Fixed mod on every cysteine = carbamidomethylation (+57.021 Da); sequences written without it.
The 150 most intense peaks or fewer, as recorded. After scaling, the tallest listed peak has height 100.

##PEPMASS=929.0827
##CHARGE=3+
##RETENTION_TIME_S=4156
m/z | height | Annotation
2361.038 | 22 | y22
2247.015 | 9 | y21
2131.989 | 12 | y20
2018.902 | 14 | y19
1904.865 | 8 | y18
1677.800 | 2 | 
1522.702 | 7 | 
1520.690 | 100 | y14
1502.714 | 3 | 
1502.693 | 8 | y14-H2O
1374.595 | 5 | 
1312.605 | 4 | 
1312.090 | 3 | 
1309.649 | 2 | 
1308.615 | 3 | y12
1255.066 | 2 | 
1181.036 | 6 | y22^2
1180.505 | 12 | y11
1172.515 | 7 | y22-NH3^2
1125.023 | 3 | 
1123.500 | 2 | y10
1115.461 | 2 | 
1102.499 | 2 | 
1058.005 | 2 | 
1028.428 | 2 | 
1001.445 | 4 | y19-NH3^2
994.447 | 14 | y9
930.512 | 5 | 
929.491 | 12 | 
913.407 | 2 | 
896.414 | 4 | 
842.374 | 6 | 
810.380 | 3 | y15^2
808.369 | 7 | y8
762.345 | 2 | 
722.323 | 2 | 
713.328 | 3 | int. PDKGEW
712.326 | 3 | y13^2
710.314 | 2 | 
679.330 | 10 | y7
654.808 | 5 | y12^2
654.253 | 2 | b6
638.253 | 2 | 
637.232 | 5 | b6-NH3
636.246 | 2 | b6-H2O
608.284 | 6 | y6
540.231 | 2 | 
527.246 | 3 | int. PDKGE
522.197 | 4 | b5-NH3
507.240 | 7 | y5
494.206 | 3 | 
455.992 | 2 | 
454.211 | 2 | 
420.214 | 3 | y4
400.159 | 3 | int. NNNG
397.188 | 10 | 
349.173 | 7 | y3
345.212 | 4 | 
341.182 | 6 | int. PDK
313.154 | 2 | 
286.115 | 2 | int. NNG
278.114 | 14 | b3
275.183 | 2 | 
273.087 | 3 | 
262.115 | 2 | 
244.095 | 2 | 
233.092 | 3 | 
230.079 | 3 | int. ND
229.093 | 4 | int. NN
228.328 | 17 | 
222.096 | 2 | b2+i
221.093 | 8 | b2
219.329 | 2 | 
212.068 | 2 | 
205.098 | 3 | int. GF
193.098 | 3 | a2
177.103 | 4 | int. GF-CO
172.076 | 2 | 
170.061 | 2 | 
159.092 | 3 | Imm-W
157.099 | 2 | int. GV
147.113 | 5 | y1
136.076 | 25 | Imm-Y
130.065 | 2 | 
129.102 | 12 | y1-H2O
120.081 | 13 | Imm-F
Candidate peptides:
* YGGFNDLNNNGVPDKGEWEATSASDK	0.99
Modified residues: none | Formula: C119H173N33O45 | Calculated mass: 2784.2263 Da | Intensity explained: 74% | Bonds covered: 21 of 25 | Precursor neutral mass: 2784.226 Da | Order taken from the database: Y1-G2, N9-G11, S24-D25

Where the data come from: The sample is from Kingella kingae PYKK081. Recorded for this sample: strain: KK03; genotype: wild type; material: purified type IV pili; medium: chocolate agar. Protease for the digest: trypsin. Spectra from Orbitrap Exploris 480.